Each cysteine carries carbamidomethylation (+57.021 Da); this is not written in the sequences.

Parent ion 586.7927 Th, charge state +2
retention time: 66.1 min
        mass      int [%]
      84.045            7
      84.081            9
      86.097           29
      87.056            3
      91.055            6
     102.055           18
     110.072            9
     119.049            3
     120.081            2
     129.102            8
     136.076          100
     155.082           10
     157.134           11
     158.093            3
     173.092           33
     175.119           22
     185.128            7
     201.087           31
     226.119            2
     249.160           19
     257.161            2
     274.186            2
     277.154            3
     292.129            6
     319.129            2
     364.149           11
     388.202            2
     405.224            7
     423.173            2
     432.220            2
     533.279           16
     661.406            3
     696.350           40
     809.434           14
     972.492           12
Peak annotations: 136.076 [immonium Y]; 696.350 [y5]; 173.092 [a2]; 201.087 [b2]; 86.097 [immonium L/I]; 175.119 [y1]; 249.160 [int YI-CO]; 102.055 [immonium E]; 533.279 [y4]; 809.434 [y6]; 972.492 [y7]; 364.149 [b3]; 405.224 [y3]; 84.045 [immonium E-H2O]; 292.129 [int YQ]; 158.093 [y1-NH3]; 277.154 [int YI]; 274.186 [y2]; 257.161 [y2-NH3]; 388.202 [y3-NH3]
Candidate sequences:
  AEYIYQMVR (0.99)
Modified residues: none | Formula: C53H81N13O15S | Calculated monoisotopic mass: 1171.5696 Da | Backbone bonds with an ion: 7 of 8 | Neutral mass: 1171.571 Da | Order not fixed by the main ion series: A1-E2

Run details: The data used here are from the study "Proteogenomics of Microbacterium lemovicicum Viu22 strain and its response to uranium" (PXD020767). Organism(s): Microbacterium sp. LEw-1055. Recorded for this sample: strain: Viu22. Peptides were generated by digestion with trypsin. Source instrument: Q Exactive HF.